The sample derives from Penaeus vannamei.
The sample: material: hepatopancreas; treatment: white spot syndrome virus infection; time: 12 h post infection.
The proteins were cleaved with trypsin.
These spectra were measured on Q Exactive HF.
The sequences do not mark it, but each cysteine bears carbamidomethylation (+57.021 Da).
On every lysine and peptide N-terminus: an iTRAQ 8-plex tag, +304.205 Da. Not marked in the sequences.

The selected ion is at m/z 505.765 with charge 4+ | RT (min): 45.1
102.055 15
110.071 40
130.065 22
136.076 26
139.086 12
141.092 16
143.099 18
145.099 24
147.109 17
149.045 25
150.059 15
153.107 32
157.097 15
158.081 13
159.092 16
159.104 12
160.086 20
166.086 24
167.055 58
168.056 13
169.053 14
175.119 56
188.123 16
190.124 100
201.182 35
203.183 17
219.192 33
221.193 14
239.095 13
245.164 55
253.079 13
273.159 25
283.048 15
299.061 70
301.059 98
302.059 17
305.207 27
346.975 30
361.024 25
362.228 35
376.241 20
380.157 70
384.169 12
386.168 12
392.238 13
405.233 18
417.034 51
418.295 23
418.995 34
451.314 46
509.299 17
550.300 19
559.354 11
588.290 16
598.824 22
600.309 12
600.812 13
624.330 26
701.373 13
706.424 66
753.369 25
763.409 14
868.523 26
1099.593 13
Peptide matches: {"GFDEAPPSTLLHFER": "99%"}
Mods: only the fixed ones; Formula: C85[13C]7H138N23[15N]O27; Bonds covered: 9 of 14; Observed mass: 2019.031 Da; Order not shown by the fragments: P7-L10, H12-E14
Ions assigned:
  102.06 imm(E)
  110.07 imm(H)
  175.12 y1
  362.23 b1
  509.30 b2
  550.30 y9++
  588.29 y4
  598.82 y10++
  624.33 b3
  701.37 y5
  753.37 b4
  1099.59 y9